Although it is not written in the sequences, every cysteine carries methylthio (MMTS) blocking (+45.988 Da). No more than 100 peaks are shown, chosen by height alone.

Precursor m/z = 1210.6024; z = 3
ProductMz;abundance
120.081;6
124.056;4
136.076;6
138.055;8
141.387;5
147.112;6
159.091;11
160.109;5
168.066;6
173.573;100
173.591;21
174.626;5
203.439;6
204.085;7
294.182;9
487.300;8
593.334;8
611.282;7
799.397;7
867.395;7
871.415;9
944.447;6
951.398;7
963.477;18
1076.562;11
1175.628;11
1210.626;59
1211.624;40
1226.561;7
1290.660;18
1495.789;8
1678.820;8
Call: ALNDAATAAEEGEALQWIVGTEVDVINQQLADFK, 0.60 / another sequence or form, 0.40
Explained peaks: 963.477 is y8; 1290.660 is y11; 1175.628 is y10; 159.091 is imm. W; 1076.562 is y9; 294.182 is y2; 593.334 is y5; 799.397 is b9; 147.112 is y1; 120.081 is imm. F

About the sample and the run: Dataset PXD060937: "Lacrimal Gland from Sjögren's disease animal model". Sample origin: Mus musculus. Conditions of this sample: material: lacrimal gland; strain: BALB/c; health: healthy control; time: 38 weeks of age; extract: urea lysate, S-Trap tryptic digest. Protein cleavage by trypsin. Fragment spectra were generated by HCD and measured on Orbitrap Fusion ETD.